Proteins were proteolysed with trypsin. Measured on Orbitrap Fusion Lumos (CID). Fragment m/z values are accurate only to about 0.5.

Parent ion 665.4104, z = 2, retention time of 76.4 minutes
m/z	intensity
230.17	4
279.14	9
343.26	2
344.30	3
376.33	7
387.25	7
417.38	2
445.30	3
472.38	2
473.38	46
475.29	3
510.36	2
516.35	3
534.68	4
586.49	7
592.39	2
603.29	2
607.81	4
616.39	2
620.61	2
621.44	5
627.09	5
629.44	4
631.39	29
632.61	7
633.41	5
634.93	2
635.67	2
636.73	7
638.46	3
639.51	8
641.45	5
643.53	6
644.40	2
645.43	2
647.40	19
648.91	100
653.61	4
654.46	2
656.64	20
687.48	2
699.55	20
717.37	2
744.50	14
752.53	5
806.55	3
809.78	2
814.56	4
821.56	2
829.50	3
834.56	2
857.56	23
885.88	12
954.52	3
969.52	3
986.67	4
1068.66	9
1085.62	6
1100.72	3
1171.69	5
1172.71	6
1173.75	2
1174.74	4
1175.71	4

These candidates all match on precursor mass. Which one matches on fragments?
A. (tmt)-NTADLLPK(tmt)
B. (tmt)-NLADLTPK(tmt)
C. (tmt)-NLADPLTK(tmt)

Answer: A
Number of matched b and y ions: 14 for A, 8 for B and 6 for C.

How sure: high, 99%
Explained peaks:
ion	m/z
b1+	344.30
y1+	376.33
a2+	417.38
b2+	445.30
y2+	473.38
b3+	516.35
y3+	586.49
b4+	631.39
p-H2O++	656.64
y4+	699.55
b5+	744.50
y5+	814.56
b6+	857.56
b7+	954.52
y7+	986.67